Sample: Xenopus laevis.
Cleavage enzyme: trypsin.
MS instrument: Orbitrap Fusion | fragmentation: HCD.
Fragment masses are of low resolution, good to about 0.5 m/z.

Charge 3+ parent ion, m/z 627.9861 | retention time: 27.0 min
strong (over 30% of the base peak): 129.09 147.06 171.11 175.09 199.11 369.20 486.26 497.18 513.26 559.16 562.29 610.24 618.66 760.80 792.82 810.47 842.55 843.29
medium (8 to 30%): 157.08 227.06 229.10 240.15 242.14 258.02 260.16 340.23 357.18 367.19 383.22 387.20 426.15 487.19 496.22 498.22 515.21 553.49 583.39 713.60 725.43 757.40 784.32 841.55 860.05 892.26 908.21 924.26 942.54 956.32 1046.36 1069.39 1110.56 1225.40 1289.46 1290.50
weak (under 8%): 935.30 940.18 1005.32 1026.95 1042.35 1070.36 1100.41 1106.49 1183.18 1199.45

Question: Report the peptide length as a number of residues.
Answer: 16 residues long.

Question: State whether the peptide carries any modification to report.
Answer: Yep: oxidation on M10.

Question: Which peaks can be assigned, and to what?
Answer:
171.11,a2
842.55,y14++
199.11,b2
129.09,y1-H2O
792.82,y13++
562.29,y14+++
486.26,y4
147.06,y1
369.20,b4
242.14,y2-H2O
757.40,y12++
260.16,y2
553.49,b10++
892.26,y15++
487.19,y4 M+1
1289.46,y10
1290.50,y10 M+1
924.26,y7

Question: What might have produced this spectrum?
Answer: VVVASHDSYM(ox)YKPELK, probability 99%

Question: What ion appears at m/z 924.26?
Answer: Identity of m/z 924.26: y7 - the last 7 residues (MYKPELK), charge 1+.

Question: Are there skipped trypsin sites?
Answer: No missed cleavages.

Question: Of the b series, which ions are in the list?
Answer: b2, b4 and b10.